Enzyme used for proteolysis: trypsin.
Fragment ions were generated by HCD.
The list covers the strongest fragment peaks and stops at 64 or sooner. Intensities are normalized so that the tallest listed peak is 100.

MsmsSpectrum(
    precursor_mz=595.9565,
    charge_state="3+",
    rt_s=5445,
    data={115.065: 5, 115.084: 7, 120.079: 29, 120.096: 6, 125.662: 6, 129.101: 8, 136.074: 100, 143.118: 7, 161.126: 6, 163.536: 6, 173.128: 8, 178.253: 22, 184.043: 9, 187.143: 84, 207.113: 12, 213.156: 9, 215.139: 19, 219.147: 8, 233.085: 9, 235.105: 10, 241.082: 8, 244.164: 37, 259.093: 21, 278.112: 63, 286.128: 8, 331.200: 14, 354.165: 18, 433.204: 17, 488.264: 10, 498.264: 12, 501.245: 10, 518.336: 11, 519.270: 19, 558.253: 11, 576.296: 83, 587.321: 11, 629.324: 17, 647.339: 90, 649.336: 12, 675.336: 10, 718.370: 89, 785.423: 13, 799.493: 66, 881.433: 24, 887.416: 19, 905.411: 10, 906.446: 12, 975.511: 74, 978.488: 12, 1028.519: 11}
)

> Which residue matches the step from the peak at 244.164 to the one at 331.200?
Subtraction gives 87.036, which matches the residue mass of serine (S) (87.032).

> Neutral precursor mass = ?
Neutral mass = 3 × (m/z − 1.00728) = 1784.848 Da.

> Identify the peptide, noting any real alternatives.
  EEIFGLDTYAAGSTSPK (confidence 0.99)

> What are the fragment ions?
- 136.074: immonium Y
- 647.339: y7
- 718.370: y8
- 576.296: y6
- 244.164: y2
- 120.079: immonium F
- 881.433: y9
- 259.093: b2
- 887.416: b8-H2O
- 519.270: y5
- 354.165: b3-H2O
- 629.324: y7-H2O
- 433.204: int(FGLD)
- 331.200: y3
- 207.113: int(YA-CO)
- 558.253: b5-H2O
- 905.411: b8
- 235.105: int(YA)
- 129.101: y1-H2O
- 241.082: b2-H2O

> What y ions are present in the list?
y2, y3, y5, y6, y7, y8 and y9.

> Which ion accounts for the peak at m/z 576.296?
That peak, m/z 576.296, is y6: the last 6 residues (GSTSPK), charge 1+.

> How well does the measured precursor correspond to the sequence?
m/z (calc) = 595.9562; error = +0.5 ppm.

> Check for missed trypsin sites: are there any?
There are none.